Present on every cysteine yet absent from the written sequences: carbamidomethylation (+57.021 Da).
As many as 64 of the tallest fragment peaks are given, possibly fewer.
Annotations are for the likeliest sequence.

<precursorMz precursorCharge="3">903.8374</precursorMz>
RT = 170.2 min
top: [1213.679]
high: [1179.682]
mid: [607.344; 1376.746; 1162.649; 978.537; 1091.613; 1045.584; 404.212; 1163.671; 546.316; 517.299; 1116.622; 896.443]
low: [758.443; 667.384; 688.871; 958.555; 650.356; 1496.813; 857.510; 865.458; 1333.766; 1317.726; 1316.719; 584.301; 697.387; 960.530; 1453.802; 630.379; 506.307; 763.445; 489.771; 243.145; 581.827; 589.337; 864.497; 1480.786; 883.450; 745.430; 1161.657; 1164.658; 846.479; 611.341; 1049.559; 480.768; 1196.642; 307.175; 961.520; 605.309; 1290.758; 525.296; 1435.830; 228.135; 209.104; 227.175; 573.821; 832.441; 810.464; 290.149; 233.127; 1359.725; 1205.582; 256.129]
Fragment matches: 404.212 y4 | 517.299 y5 | 630.379 y6 | 758.443 y7 | 857.510 y8 | 958.555 y9 | 1045.584 y10 | 1116.622 y11 | 1213.679 y12 | 607.344 y12++ | 1376.746 y13 | 688.871 y13++ | 227.175 b2 | 506.307 b5 | 650.356 b7 | 763.445 b8 | 864.497 b9 | 978.537 b10 | 489.771 b10++ | 1091.613 b11 | 546.316 b11++ | 1162.649 b12 | 581.827 b12++ | 1333.766 b13 | 667.384 b13++ | 1496.813 b14 | 1196.642 y12-NH3 | 1359.725 y13-NH3 | 745.430 b8-H2O | 846.479 b9-H2O | 960.530 b10-H2O | 961.520 b10-NH3 | 480.768 b10-H2O++ | 1316.719 b13-NH3 | 209.104 int. AH | 228.135 int. NL | 243.145 int. AK[Carbamyl] | 256.129 int. PAS | 584.301 int. PASTVQ | 1317.726 b13-NH3 M+1
ID: LIAHAGSLTNLAK[Carbamyl]YPASTVQILGAEK (prob. 0.99)
PTMs: carbamylation on K13 | Elemental formula: C121H201N33O37 | Intensity explained: 76% | Backbone bonds with an ion: 18 of 25 | Protein's organism: Homo sapiens | Neutral mass: 2708.490 Da | Residues whose order the peaks leave open: A3-A5, G6-S7, G23-K26

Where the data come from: The sample was sourced from Homo sapiens. Sample conditions: strain: LoVo. Protein digestion was performed with trypsin. The spectra were recorded with HCD fragmentation.